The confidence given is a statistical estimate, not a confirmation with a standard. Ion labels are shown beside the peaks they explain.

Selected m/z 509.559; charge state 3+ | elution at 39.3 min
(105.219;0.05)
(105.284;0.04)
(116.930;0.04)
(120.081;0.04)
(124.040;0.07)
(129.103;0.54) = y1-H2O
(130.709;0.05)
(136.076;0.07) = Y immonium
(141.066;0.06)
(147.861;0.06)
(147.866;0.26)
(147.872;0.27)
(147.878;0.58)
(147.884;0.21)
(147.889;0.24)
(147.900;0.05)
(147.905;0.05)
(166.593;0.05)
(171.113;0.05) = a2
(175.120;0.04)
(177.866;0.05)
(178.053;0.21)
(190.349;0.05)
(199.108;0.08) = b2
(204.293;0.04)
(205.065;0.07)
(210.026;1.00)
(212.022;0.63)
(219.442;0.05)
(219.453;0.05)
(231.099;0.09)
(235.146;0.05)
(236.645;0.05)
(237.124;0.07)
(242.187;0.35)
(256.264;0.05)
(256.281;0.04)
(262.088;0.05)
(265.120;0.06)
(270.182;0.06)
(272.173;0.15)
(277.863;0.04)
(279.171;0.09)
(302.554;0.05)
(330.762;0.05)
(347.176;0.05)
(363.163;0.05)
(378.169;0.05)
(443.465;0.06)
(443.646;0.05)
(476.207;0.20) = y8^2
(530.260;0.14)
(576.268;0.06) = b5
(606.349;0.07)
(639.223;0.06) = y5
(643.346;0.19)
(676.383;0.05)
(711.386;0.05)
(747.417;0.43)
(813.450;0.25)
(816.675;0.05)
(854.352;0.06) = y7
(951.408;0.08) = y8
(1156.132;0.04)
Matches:
1) PTYVDPSKC[Carbamidomethyl]DGC[Carbamidomethyl]K: 0.90
Matched intensity: 15%
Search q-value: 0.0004
Protein's organism: Nitratidesulfovibrio vulgaris
Measured neutral mass: 1525.655 Da
Residues whose order the peaks leave open: P1-T2, Y3-D5, S7-K8, C9-K13

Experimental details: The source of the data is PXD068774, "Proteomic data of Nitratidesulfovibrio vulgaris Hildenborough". organism=Nitratidesulfovibrio vulgaris str. Hildenborough. Conditions of this sample: strain: Hildenborough DSM 644; material: whole cell pellet; treatment: no sulfamethoxazole; dose: 0 µM; medium: hydrogen, acetate, sulfate; time: day 31, late stationary phase; extract: tryptic digest of crude extract. Protease for the digest: trypsin. Data were collected with HCD fragmentation on Orbitrap Fusion.